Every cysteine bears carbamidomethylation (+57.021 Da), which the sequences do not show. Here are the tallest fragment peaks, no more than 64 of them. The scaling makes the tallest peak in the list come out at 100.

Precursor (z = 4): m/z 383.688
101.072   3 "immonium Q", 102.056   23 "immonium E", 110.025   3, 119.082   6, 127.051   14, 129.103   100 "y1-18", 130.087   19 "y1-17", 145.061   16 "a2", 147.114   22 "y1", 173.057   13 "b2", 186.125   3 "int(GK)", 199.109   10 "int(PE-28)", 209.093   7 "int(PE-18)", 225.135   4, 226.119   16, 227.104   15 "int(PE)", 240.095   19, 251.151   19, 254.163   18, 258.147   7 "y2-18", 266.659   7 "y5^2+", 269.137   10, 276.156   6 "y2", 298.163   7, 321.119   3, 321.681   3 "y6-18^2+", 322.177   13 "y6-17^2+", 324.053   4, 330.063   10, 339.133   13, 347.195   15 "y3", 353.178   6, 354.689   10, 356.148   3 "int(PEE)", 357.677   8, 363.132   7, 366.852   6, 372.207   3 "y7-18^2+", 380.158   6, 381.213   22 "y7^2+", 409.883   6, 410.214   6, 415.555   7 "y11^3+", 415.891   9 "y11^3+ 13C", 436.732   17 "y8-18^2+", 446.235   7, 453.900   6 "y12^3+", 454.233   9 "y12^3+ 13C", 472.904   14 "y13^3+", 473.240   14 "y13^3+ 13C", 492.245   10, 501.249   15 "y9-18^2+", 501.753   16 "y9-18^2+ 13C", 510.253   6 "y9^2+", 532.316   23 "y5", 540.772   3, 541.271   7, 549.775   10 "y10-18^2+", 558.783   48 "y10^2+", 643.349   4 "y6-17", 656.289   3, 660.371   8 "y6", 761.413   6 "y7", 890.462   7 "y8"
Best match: DGDKPEETQGKAEK
Reliability: very strong, 99%
Other contenders: none found
Modifications: none; Molecular formula: C62H102N18O27; Calculated monoisotopic mass: 1530.7162 Da; Share of listed intensity explained: 70%; Backbone bonds with an ion: 12 of 13; From protein: Neutral alpha-glucosidase AB (GANAB, Q14697); Organism: Homo sapiens

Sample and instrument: Sampled organism(s): Homo sapiens. Experimental condition: method: Q Exactive, LC-MS/MS. Proteolysis: trypsin. The fragments were produced by HCD.